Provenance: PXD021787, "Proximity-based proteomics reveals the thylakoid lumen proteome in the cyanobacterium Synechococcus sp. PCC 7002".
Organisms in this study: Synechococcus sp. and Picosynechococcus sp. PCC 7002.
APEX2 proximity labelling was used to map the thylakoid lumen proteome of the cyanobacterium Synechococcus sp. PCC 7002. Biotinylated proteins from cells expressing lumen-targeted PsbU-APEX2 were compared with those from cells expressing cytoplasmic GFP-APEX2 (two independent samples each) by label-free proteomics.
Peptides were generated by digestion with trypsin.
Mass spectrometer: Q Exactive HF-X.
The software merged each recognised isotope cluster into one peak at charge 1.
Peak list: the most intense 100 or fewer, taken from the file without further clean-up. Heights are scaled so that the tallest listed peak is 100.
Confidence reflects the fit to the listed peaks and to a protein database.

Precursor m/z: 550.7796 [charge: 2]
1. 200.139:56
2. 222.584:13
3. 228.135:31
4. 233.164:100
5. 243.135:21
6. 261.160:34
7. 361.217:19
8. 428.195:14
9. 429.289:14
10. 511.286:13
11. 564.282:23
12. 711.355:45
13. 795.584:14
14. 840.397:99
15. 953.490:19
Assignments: y4 (564.282); y5 +F (711.355); y6 +E (840.397); y7 +L (953.490); b2 +FL (261.160); a2 (233.164); internal LE (243.135)
Best candidate: FLEFFNQR (0.99)
Formula: C53H73N13O13 | Theoretical neutral mass: 1099.5451 Da | Bond coverage: 4 of 7 | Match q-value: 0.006 | Precursor neutral mass: 1099.545 Da